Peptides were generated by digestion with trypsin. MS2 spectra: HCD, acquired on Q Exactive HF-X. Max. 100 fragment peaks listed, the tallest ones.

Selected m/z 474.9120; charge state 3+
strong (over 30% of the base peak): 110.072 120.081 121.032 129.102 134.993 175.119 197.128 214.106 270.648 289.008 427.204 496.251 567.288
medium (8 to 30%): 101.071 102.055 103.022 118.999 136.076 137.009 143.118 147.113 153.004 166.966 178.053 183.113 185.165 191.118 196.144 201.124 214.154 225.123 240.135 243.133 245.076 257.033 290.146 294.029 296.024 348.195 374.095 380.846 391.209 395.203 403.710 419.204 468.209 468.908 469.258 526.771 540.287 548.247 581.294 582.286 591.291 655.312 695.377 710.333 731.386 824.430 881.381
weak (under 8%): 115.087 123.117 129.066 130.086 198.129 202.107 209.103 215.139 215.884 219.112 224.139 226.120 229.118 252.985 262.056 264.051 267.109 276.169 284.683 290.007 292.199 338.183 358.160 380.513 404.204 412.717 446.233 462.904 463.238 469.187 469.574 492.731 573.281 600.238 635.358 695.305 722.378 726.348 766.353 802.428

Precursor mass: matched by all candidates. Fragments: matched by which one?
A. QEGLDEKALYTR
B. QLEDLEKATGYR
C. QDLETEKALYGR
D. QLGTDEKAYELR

Option B: QLEDLEKATGYR.

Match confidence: 0.99
Explained peaks:
| m/z | ion |
|---|---|
| 101.07 | a1 |
| 102.06 | immonium E |
| 136.08 | immonium Y |
| 175.12 | y1 |
| 214.15 | a2 |
| 224.14 | b2-H2O |
| 225.12 | b2-NH3 |
| 338.18 | y2 |
| 348.20 | y6++ |
| 358.16 | int. LED |
| 395.20 | y3 |
| 403.71 | y7-H2O++ |
| 404.20 | y7-NH3++ |
| 412.72 | y7++ |
| 468.21 | b4-H2O |
| 468.91 | precursor-H2O+++ |
| 469.19 | b4-NH3 |
| 469.26 | y8++ |
| 496.25 | y4 |
| 526.77 | y9++ |
| 567.29 | y5 |
| 581.29 | b5-H2O |
| 591.29 | y10++ |
| 695.38 | y6 |
| 710.33 | b6-H2O |
| 824.43 | y7 |